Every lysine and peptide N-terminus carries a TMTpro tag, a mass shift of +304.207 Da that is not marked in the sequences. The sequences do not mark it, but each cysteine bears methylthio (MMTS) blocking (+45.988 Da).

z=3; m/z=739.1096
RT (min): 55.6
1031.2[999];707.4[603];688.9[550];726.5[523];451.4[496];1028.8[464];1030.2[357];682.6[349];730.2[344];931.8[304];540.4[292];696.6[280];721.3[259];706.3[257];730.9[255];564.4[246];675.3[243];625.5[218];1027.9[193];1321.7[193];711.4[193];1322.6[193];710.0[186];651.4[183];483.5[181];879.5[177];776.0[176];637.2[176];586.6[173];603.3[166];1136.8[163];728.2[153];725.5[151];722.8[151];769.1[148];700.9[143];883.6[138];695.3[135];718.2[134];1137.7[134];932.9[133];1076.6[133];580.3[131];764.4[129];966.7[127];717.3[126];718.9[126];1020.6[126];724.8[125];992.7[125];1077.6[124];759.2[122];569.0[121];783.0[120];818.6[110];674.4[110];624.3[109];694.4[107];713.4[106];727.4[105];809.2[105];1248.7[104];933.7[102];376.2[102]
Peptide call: KVQDGLSDIAEK, probability 99%
Elemental formula: C79[13C]21H170N18[15N]6O30
Theoretical neutral mass: 2214.3041 Da
Mass error: +1.3 ppm
Intensity explained: 21%
Bond coverage: 6 of 11
Protein match: Transcriptional regulator ATRX (ATRX, P46100)
Species: Homo sapiens
Observed mass: 2214.307 Da
Order taken from the database: K1-L6
Explained peaks:
451.4  y1
540.4  y7²⁺ or b4²⁺
569.0  y8²⁺ or b5²⁺
580.3  y2
625.5  b6²⁺
651.4  y3
726.5  b8²⁺
764.4  y4
783.0  b9²⁺
818.6  b10²⁺ or b2-H2O
879.5  y5
966.7  y6
1136.8  b5 or y8

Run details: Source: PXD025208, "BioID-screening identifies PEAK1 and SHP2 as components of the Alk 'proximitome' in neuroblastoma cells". The sample analysed here came from Homo sapiens. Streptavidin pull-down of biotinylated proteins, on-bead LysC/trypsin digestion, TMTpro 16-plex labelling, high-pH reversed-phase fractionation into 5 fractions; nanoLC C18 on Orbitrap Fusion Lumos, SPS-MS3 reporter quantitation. The digest was prepared with trypsin. MS2 spectra: CID, acquired on Orbitrap Fusion Lumos. Fragments were measured at unit resolution, so match them within 0.5 m/z.